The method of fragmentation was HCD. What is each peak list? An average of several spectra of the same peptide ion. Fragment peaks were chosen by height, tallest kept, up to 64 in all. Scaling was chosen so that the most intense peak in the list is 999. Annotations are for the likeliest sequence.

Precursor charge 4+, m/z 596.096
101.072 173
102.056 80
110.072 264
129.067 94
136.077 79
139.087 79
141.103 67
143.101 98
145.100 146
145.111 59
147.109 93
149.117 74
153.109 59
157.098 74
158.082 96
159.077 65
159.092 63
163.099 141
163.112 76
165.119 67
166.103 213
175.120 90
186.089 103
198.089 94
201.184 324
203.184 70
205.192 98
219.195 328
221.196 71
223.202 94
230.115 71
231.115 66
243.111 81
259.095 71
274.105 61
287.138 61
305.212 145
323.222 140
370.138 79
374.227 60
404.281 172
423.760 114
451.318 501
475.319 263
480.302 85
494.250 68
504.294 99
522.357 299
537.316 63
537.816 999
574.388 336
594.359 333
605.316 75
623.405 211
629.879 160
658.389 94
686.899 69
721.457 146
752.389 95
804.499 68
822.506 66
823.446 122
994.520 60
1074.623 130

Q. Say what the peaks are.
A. imm. Q 101.072 | int(AGG) 186.089 | int(TGD) 274.105 | int(GQT) 287.138 | whole tag 305.212 | b4 2+ 374.227 | b5 2+ 423.760 | y1 451.318 | b6 2+ 480.302 | y2 522.357 | b7 2+ 537.816 | b8 2+ 594.359 | y3 623.405 | b9 2+ 629.879 | b10 2+ 658.389 | b11 2+ 686.899 | b14 2+ 823.446 | b7 1074.623

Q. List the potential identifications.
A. [+304.2054]-RGQTVLDLAGGTGDLTAK[+304.2054]
Confidence in the match: near certain